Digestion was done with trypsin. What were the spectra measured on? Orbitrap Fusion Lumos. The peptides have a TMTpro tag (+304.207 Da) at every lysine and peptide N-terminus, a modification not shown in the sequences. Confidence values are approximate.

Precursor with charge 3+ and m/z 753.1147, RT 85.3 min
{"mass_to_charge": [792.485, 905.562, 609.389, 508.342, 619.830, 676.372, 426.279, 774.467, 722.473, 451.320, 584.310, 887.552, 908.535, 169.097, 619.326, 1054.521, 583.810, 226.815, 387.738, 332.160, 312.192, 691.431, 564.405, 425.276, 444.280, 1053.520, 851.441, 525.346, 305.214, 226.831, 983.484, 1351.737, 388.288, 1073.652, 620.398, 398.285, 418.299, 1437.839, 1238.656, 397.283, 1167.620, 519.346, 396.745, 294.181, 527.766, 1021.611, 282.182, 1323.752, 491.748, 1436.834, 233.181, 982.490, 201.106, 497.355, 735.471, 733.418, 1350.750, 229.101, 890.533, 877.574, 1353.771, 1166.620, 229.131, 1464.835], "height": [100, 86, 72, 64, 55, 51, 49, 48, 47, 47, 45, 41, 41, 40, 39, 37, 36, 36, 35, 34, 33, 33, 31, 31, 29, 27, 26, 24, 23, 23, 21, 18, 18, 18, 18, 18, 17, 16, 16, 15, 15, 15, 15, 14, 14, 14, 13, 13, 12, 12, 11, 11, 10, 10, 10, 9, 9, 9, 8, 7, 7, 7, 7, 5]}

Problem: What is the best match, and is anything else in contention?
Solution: TLTATLPAYLN[+0.9840]ALTGK
Assignment confidence: confident, 98%

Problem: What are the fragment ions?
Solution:
int LPA: 282.18
int TLP-H2O: 294.18
tag ion: 305.21
int TLP: 312.19
int PAY: 332.16
y1: 451.32
y2: 508.34
b2: 519.35
y3: 609.39
b3: 620.40
b4: 691.43
y4: 722.47
b5-H2O: 774.47
b5: 792.49
b6-H2O: 887.55
y6-H2O: 890.53
b6: 905.56
y6: 908.54
y7: 1021.61
b8: 1073.65
a11: 1436.83
a11 M+1: 1437.84
b11: 1464.84

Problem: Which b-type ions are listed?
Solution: b2, b3, b4, b5, b6, b8 and b11.

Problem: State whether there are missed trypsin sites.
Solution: No, none.

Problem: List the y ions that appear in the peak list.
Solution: y1, y2, y3, y4, y6 and y7.